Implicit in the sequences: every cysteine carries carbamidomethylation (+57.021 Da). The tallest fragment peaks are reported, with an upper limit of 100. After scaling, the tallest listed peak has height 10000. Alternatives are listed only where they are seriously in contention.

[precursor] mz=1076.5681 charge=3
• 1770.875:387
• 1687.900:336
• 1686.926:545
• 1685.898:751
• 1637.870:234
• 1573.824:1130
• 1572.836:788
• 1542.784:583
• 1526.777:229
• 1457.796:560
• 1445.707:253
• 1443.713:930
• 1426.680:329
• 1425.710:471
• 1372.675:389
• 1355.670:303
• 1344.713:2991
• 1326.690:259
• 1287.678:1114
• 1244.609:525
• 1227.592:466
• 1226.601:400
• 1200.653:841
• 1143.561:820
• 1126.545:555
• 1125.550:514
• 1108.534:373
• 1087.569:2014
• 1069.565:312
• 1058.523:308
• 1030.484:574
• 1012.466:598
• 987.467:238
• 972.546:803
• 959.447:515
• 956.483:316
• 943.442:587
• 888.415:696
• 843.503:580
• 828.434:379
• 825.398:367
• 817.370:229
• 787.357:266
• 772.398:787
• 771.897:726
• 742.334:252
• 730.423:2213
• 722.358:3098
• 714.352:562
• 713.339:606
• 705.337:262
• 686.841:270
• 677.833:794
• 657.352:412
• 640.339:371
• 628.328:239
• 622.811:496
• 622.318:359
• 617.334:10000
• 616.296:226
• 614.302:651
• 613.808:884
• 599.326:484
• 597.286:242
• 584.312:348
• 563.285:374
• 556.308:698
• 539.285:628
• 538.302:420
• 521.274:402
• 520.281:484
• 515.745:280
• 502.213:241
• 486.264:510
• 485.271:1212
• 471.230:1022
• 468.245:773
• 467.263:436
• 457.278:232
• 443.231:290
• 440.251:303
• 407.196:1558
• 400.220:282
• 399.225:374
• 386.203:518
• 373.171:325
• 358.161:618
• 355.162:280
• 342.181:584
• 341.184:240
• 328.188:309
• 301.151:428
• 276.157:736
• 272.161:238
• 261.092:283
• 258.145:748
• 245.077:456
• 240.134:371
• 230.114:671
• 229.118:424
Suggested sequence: TLGNVATGNDSLTQAVIDLGSLDEILPLMEK (confidence 0.99)
Mods: none
Chemical formula: C139H235N35O50S
Calculated mass: 3226.6643 Da
Precursor error: +5.6 ppm
Matched intensity: 70%
Cleavages seen: 26 of 30
Order not fixed by the main ion series: T1-G3, G8-N9, E30-K31
Ions assigned:
* 229.118 = int(ID)
* 230.114 = int(TQ)
* 245.077 = int(DE)
* 258.145 = y2-H2O
* 261.092 = int(ME)
* 272.161 = b3
* 276.157 = y2
* 301.151 = int(TQA)
* 328.188 = int(VID)
* 358.161 = int(LDE)
* 373.171 = int(DLGS)
* 386.203 = b4
* 399.225 = int(AVID)
* 400.220 = int(TQAV)
* 407.196 = y3
* 457.278 = a5
* 467.263 = b5-H2O
* 468.245 = b5-NH3
* 471.230 = int(PLME)
* 485.271 = b5
* 520.281 = y4
* 538.302 = b6-H2O
* 539.285 = b6-NH3
* 556.308 = b6
* 599.326 = y5-H2O
* 617.334 = y5
* 640.339 = b7-NH3
* 657.352 = b7
* 730.423 = y6
* 828.434 = b9
* 843.503 = y7
* 943.442 = b10
* 972.546 = y8
* 1012.466 = b11-H2O
* 1030.484 = b11
* 1069.565 = y9-H2O
* 1087.569 = y9
* 1125.550 = b12-H2O
* 1126.545 = b12-NH3
* 1143.561 = b12
* 1200.653 = y10
* 1226.601 = b13-H2O
* 1227.592 = b13-NH3
* 1244.609 = b13
* 1287.678 = y11
* 1326.690 = y12-H2O
* 1344.713 = y12
* 1355.670 = b14-NH3
* 1372.675 = b14
* 1425.710 = b15-H2O
* 1426.680 = b15-NH3
* 1443.713 = b15
* 1457.796 = y13
* 1542.784 = b16
* 1572.836 = y14
* 1637.870 = b17-H2O
* 1685.898 = y15
* 1770.875 = b18

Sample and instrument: Enzyme used for proteolysis: trypsin. Spectra were acquired by HCD fragmentation.